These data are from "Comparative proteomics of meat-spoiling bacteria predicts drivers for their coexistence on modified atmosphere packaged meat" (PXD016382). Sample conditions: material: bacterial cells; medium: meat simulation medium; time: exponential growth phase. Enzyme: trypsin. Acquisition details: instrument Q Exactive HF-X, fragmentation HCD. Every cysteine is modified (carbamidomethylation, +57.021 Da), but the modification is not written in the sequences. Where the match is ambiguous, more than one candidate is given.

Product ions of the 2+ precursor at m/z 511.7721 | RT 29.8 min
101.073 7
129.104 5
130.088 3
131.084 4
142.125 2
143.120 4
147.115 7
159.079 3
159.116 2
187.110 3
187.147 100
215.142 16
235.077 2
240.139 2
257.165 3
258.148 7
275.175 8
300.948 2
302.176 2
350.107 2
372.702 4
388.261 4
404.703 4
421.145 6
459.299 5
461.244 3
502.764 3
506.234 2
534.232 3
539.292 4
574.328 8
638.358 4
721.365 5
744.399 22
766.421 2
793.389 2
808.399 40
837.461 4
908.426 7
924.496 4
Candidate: TLSM(+15.99)DAIQK
Reliability: 0.99
Modifications: oxidation on M4 | Elemental formula: C42H75N11O16S | Calculated mass: 1021.5114 Da | Precursor error: +17.8 ppm | Precursor neutral mass: 1021.530 Da | Order taken from the database: none
Interpreted peaks: 147.115 [y1 +K], 275.175 [y2 +Q], 388.261 [y3 +I], 459.299 [y4 +A], 574.328 [y5 +D], 721.365 [y6 +M(+15.99)], 808.399 [y7 +S], 404.703 [y7^2], 461.244 [y8^2 +L], 215.142 [b2 +TL], 302.176 [b3 +S], 129.104 [y1-H2O], 130.088 [y1-NH3], 257.165 [y2-H2O], 258.148 [y2-NH3], 744.399 [y7-CH4SO], 372.702 [y7-CH4SO^2], 187.147 [a2], 502.764 [precursor-H2O^2], 235.077 [internal-SM(+15.99)], 350.107 [internal-SM(+15.99)D], 421.145 [internal-SM(+15.99)DA], 101.073 [imm Q]
Probable co-eluting peptide: VSAQVAYASK [z=2] - 187.110 [b2], 539.292 [y5], 638.358 [y6], 766.421 [y7], 837.461 [y8], 924.496 [y9]